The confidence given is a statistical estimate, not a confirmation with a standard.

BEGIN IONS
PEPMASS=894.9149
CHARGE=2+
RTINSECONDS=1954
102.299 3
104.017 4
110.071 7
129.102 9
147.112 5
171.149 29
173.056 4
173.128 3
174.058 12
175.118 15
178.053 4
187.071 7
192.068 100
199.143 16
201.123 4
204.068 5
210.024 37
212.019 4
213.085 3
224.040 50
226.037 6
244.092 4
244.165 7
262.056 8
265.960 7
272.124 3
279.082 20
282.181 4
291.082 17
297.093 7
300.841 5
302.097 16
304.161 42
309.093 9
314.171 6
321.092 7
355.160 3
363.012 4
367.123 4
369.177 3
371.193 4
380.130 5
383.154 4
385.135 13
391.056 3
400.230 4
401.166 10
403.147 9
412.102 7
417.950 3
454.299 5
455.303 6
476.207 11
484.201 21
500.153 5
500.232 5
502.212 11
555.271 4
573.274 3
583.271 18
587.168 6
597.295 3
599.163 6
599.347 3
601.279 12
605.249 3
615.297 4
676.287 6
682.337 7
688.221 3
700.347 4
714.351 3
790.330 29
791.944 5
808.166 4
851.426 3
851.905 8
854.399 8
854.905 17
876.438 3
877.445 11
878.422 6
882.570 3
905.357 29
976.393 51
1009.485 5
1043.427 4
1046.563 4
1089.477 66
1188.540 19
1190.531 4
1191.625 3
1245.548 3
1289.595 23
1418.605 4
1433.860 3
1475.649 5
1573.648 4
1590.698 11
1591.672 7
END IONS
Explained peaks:
175.118  y1+ +R
304.161  y2+ +E
476.207  y4+ +GD
605.249  y5+ +E
676.287  y6+ +A
790.330  y7+ +N
905.357  y8+ +D
976.393  y9+ +A
1089.477  y10+ +L
1188.540  y11+ +V
1289.595  y12+ +T
1475.649  y14+ +GE
1590.698  y15+ +D
199.143  b2+ +VV
314.171  b3+ +D
371.193  b4+ +G
500.232  b5+ +E
601.279  b6+ +T
700.347  b7+ +V
1573.648  y15-NH3+
583.271  b6-H2O+
682.337  b7-H2O+
171.149  a2+
272.124  int(VDG)
302.097  int(DGE)
401.166  int(VDGE)
403.147  int(DGET)
Best hit: VVDGETVLADNAEGDER
Probability correct: 99%
Mods: none | Matched intensity: 43% | Backbone bonds with an ion: 14 of 16 | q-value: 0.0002 | Observed mass: 1787.815 Da | Stretches of unproven order: G14-D15

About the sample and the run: Protease for the digest: trypsin. The instrument used was Q Exactive HF.